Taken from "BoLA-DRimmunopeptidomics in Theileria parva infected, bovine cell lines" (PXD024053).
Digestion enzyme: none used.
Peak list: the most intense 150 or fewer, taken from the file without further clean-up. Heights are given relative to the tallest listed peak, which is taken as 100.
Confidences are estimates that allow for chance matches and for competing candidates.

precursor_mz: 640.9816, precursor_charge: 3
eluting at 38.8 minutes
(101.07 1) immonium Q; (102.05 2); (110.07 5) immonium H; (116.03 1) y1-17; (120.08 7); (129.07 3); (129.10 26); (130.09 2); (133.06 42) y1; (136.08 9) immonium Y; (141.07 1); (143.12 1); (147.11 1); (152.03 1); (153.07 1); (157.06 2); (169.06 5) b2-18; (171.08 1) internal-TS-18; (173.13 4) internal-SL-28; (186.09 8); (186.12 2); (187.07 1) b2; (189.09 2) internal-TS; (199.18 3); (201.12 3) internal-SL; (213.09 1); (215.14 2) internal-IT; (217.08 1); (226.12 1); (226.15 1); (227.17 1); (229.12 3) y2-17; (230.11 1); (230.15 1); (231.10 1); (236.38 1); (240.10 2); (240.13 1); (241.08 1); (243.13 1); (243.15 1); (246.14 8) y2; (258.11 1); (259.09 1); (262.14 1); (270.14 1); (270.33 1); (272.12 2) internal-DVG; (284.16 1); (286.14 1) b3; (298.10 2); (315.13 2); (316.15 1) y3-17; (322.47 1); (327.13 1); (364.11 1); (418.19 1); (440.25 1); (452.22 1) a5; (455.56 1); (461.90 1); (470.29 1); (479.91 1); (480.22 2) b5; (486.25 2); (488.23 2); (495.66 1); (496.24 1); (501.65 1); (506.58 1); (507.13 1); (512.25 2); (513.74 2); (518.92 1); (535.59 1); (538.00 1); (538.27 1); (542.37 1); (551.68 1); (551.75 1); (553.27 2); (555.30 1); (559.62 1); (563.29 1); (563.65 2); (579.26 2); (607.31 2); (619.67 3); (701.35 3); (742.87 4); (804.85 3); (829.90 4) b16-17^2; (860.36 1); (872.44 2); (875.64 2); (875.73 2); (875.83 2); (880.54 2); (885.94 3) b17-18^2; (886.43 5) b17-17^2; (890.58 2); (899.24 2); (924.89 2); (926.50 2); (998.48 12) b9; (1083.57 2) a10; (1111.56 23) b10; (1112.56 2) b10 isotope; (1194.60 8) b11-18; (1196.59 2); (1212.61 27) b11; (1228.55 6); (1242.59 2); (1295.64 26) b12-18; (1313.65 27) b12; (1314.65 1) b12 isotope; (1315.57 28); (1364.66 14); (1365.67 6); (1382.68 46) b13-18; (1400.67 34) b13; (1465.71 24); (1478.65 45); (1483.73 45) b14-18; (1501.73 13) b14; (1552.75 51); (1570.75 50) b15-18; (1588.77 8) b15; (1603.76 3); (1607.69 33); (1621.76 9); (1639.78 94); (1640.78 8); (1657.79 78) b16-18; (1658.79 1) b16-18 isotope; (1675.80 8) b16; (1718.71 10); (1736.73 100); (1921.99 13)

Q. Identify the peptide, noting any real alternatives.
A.
* ADVGHYRAQITTSTSSLN (prob. 90%)

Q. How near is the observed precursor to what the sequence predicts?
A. Error in ppm: -5.6 (calculated m/z 640.9852).

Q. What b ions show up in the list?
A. b2, b3, b5, b9, b10, b11, b12, b13, b14, b15 and b16.

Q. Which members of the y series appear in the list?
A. y1 and y2.

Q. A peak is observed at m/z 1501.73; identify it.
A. The ion observed at m/z 1501.73 is b14. It represents the first 14 residues (ADVGHYRAQITTST), charge 1+.